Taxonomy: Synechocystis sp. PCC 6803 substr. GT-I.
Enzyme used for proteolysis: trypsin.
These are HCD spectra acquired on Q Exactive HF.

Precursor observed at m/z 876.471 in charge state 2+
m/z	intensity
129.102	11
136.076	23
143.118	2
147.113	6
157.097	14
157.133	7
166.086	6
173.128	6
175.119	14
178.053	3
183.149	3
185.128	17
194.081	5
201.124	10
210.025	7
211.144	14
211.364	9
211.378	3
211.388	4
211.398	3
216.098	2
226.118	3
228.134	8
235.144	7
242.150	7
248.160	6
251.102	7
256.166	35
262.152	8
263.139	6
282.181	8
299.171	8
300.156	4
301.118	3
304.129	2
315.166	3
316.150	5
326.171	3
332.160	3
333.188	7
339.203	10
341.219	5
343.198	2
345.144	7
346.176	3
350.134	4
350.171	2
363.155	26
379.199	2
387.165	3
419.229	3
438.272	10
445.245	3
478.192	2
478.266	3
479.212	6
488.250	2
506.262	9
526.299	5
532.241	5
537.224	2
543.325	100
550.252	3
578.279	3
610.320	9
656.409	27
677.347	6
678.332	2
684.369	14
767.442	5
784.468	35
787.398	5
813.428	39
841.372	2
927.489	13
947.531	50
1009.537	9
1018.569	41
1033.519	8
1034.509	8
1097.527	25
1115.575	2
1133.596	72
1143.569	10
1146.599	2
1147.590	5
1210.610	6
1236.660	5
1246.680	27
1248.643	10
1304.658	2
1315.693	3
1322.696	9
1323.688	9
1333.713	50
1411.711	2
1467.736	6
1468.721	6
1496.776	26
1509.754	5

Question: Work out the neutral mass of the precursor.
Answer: (m/z − 1.00728) × 2 = 1750.927 Da.

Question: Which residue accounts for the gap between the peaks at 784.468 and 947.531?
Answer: Observed 163.063, residue mass 163.063, matched to tyrosine (Y).

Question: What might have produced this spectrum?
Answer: GVVYSLN(deam)AYQIPIASR
How sure: firm, 99%
Could also be: nothing close

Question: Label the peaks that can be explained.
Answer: 129.10 a2+; 136.08 Imm-Y; 157.10 b2+; 157.13 int IA-CO; 173.13 int SL-CO; 175.12 y1+; 183.15 int IP-CO; 185.13 int IA; 201.12 int SL; 211.14 int IP; 235.14 int VY-CO; 242.15 int QI; 251.10 int YS; 256.17 b3+; 262.15 y2+; 263.14 int VY; 282.18 int PIA; 300.16 int LN(deam)A; 316.15 int SLN(deam); 332.16 int VYS-H2O; 333.19 y3+; 339.20 int QIP; 350.13 int N(deam)AY; 350.17 int VYS; 419.23 b4+; 478.19 int N(deam)AYQ; 478.27 a5+; 479.21 int YSLN(deam); 488.25 b5-H2O+; 506.26 b5+; 526.30 y5-NH3+; 543.33 y5+; 656.41 y6+; 767.44 y7-NH3+; 784.47 y7+; 787.40 b8-H2O+; 947.53 y8+; 1018.57 y9+; 1115.58 y10-H2O+; 1133.60 y10+; 1246.68 y11+; 1315.69 y12-H2O+; 1333.71 y12+; 1496.78 y13+

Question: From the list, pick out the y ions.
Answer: y1, y2, y3, y5, y6, y7, y8, y9, y10, y11, y12 and y13.

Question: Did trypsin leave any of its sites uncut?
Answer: Zero missed sites.

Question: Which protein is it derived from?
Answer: DNA gyrase subunit A (gyrA, Q55738), residues 567 to 582.

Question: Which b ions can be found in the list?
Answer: b2, b3, b4 and b5.